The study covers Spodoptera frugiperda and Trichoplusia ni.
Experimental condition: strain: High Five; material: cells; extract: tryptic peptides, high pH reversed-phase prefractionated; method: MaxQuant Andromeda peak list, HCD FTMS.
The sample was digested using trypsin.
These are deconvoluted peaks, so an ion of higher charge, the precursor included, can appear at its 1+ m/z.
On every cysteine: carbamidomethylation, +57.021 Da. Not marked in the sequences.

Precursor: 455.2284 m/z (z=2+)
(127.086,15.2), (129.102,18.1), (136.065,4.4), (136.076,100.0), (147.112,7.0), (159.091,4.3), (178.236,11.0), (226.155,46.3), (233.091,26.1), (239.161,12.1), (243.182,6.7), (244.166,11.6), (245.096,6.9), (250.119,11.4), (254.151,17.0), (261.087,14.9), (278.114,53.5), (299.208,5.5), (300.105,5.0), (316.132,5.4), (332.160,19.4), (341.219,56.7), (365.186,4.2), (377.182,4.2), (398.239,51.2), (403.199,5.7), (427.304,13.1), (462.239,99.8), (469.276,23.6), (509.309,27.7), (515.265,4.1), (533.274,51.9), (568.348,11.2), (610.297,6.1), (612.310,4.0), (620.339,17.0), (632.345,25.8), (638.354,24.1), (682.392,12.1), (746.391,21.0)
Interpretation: YNVAPM(ox)AK
Chance of being right: 99%
Modified residues: oxidation on M6 | Formula: C40H64N10O12S | Share of listed intensity explained: 60% | Bonds covered: 6 of 7 | Protein match: Hemolin (LOC113507179, A0A7E5WY89)
Ions assigned:
(127.086,15.2) n/a, (129.102,18.1) y1-H2O, (136.065,4.4) n/a, (136.076,100.0) imm Y, (147.112,7.0) y1, (159.091,4.3) n/a, (178.236,11.0) n/a, (226.155,46.3) n/a, (233.091,26.1) n/a, (239.161,12.1) n/a, (243.182,6.7) n/a, (244.166,11.6) n/a, (245.096,6.9) internal-PM(ox), (250.119,11.4) a2, (254.151,17.0) n/a, (261.087,14.9) b2-NH3, (278.114,53.5) b2, (299.208,5.5) n/a, (300.105,5.0) n/a, (316.132,5.4) internal-APM(ox), (332.160,19.4) n/a, (341.219,56.7) n/a, (365.186,4.2) y3, (377.182,4.2) b3, (398.239,51.2) y4-CH4SO, (403.199,5.7) n/a, (427.304,13.1) n/a, (462.239,99.8) y4, (469.276,23.6) y5-CH4SO, (509.309,27.7) n/a, (515.265,4.1) n/a, (533.274,51.9) y5, (568.348,11.2) y6-CH4SO, (610.297,6.1) n/a, (612.310,4.0) n/a, (620.339,17.0) n/a, (632.345,25.8) y6, (638.354,24.1) n/a, (682.392,12.1) y7-CH4SO, (746.391,21.0) y7